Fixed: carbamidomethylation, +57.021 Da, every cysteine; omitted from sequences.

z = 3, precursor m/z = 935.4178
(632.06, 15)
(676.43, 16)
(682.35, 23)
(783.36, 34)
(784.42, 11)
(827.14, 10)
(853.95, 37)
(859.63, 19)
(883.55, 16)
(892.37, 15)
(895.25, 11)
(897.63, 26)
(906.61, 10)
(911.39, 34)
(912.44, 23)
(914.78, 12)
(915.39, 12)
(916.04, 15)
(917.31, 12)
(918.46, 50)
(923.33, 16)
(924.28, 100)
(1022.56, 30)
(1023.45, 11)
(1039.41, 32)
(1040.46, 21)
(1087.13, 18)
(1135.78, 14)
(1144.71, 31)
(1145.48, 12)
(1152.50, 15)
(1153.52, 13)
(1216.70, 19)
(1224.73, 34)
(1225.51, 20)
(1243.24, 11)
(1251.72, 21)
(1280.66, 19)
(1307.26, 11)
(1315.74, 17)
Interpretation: NNQCDESKNEYAAQLQQTNQHQR (secure)
Modified residues: only the fixed ones | Formula: C111H174N40O44S | Calculated monoisotopic mass: 2803.2328 Da | Precursor mass error: -0.4 ppm | Backbone bonds with an ion: 16 of 22 | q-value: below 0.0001 | Observed mass: 2803.232 Da
Annotated peaks: y7 at 911.39, y6 at 783.36, y20^2+ at 1224.73, y8 at 1039.41, y19^2+ at 1144.71, y17^2+ at 1022.56, y22^3+ at 897.63, y5 at 682.35, y7 13C at 912.44, y8 13C at 1040.46, b21^2+ at 1251.72, y21^3+ at 859.63, y10 at 1280.66, y18^2+ at 1087.13, b22^2+ at 1315.74, b15^2+ at 883.55, y11^2+ at 676.43, y9 at 1152.50, y9 13C at 1153.52, y15^2+ at 914.78, y6 13C at 784.42, b14^2+ at 827.14

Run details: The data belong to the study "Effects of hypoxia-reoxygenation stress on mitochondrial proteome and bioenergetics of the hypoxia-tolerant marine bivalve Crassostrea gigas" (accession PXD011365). In terms of species, the sample is from Magallana gigas. The sample: material: gill mitochondria; extract: phosphoprotein-enriched mitochondrial proteins. Proteins were proteolysed with trypsin. Low-resolution MS/MS; allow 0.5 m/z on fragment masses.